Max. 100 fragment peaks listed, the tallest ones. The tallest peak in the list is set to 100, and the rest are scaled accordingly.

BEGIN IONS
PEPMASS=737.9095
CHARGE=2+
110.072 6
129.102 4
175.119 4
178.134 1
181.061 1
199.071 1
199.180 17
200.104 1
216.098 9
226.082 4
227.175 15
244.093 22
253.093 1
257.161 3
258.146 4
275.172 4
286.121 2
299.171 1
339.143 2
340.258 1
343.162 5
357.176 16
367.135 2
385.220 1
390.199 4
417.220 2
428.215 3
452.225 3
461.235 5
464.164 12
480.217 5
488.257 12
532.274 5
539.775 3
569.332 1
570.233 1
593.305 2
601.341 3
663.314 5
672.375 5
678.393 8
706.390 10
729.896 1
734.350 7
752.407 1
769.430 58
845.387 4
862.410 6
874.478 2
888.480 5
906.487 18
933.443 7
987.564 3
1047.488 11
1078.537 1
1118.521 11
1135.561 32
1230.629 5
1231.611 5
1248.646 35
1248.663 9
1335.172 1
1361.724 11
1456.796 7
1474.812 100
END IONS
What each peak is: 175.119 = y1 | 417.220 = y3 | 488.257 = y4 | 601.341 = y5 | 672.375 = y6 | 769.430 = y7 | 385.220 = y7^2 | 906.487 = y8 | 1078.537 = y10 | 539.775 = y10^2 | 1135.561 = y11 | 1248.646 = y12 | 1361.724 = y13 | 227.175 = b2 | 340.258 = b3 | 569.332 = b6 | 706.390 = b7 | 874.478 = b9 | 987.564 = b10 | 752.407 = y7-NH3 | 1230.629 = y12-H2O | 1231.611 = y12-NH3 | 199.180 = a2 | 678.393 = a7 | 1474.812 = precursor | 200.104 = int(AQ) | 253.093 = int(DH) | 343.162 = int(LGGD) | 367.135 = int(GGDH) | 110.072 = imm(H)
Peptide candidates:
  LLLGGDHPAIAQNR, high
Mods: none; Elemental formula: C64H107N21O19; Calculated mass: 1473.8052 Da; Precursor error: -0.5 ppm; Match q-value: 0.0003; Protein: Aspartate aminotransferase (NEMVEDRAFT_v1g246662, A7SPW2); Order not shown by the fragments: G5-D6, Q12-N13

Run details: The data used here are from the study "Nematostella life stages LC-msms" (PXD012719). In terms of species, the sample is from Nematostella vectensis. The sample was digested using trypsin. Analysis was carried out on Q Exactive. Peaks come from MaxQuant's processed lists, in which most multiply charged fragments are given as 1+.